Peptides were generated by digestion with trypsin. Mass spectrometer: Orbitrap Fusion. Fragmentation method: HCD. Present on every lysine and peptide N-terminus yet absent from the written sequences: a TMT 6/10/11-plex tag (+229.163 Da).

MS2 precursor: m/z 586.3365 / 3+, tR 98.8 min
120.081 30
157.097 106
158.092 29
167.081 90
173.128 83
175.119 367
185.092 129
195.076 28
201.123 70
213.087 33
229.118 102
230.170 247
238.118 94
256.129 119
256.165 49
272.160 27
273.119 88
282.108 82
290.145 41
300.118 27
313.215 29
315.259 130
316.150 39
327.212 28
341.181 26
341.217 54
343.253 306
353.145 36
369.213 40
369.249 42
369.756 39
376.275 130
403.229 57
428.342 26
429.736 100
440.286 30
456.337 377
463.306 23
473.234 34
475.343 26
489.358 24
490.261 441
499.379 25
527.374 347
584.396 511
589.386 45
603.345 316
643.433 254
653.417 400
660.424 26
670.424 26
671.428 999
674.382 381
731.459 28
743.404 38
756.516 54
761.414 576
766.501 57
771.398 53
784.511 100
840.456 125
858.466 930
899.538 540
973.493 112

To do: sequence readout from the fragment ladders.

For precursor m/z 586.3365 and charge 3+: neutral mass 1755.988 Da.

y ladder from the C-terminus, baseline water + proton = 19.018:
y1 175.119: +156.101 = R
y2 290.145: +115.026 = D
y3 403.229: +113.084 = L/I
y4 490.261: +87.032 = S
y5 603.345: +113.084 = L/I
y6 674.382: +71.037 = A
y7 761.414: +87.032 = S
y8 858.466: +97.052 = P
y9 973.493: +115.027 = D
Beyond the last y ion, up to the whole peptide (MH+): 783.50 = residues not identified by this step

In the b series, reading runs from the N-terminus and begins at a proton (1.007):
b1 343.253: +342.246 = L/I with the terminal +229.16
b2 456.337: +113.084 = L/I
b3 527.374: +71.037 = A
b4 584.396: +57.022 = G
b5 671.428: +87.032 = S
b6 784.511: +113.083 = L/I
b7 899.538: +115.027 = D

Peptide matched to the spectrum: ILAGSIDPSAISIDR, computed mass 1755.993 Da. Telling L from I takes more than these masses.

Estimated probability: 99%
Peak labels: 671.428 b5+, 858.466 y8+, 761.414 y7+, 899.538 b7+, 584.396 b4+, 490.261 y4+, 653.417 b5-H2O+, 674.382 y6+, 456.337 b2+, 175.119 y1+, 527.374 b3+, 603.345 y5+, 343.253 b1+, 643.433 a5+, 230.170 whole tag, 315.259 a1+, 185.092 PS internal, 840.456 y8-H2O+, 256.129 PSA internal, 973.493 y9+, 157.097 PS-CO internal, 229.118 ID internal, 429.736 y8++, 784.511 b6+, 238.118 PSA-H2O internal, 167.081 PS-H2O internal, 273.119 y2-NH3+, 173.128 SI-CO internal, 282.108 DPS-H2O internal, 201.123 SI internal, 403.229 y3+, 766.501 b6-H2O+, 756.516 a6+, 290.145 y2+, 369.213 PSAI internal, 316.150 SID internal, 743.404 y7-H2O+, 473.234 y4-NH3+, 213.087 DP internal, 158.092 y1-NH3+, 272.160 SAI internal, 300.118 DPS internal, 428.342 a2+, 499.379 a3+